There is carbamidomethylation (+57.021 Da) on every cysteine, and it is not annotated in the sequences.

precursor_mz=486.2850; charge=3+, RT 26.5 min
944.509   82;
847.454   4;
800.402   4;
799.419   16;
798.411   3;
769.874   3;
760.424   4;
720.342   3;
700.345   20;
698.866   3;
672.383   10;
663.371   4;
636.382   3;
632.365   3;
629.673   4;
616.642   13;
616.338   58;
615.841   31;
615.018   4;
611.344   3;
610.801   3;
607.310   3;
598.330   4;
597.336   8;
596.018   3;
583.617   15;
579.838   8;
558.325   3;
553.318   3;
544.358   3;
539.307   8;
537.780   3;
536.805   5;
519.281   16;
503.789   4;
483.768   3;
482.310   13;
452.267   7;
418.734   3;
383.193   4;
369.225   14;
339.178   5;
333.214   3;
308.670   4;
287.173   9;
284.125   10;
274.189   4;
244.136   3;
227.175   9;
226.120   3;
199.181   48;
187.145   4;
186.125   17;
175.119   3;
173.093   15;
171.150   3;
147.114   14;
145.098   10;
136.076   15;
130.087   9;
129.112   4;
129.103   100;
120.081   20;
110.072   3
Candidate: IITGKPSGAISGVQ(+0.98)K
Estimated probability: 99%
Other possibilities: none in contention
Calculated mass: 1455.8297 Da | Precursor error: +2.4 ppm | Explained intensity: 48% | Bond coverage: 9 of 14 | Protein match: Serine/threonine-protein kinase TBK1 (TBK1, Q9UHD2) | Species: Homo sapiens
Annotation: y1 = 147.114 | y5 = 519.281 | y6 = 632.365 | y8 = 760.424 | y9 = 847.454 | y10 = 944.509 | y11(2+) = 536.805 | y13(2+) = 615.841 | y14(2+) = 672.383 | b2 = 227.175 | y1-H2O = 129.103 | y1-NH3 = 130.087 | y14-H2O(2+) = 663.371 | a2 = 199.181 | int(TGK) = 287.173

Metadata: Taxonomy: Homo sapiens. Digestion protease: trypsin. The fragmentation method was HCD.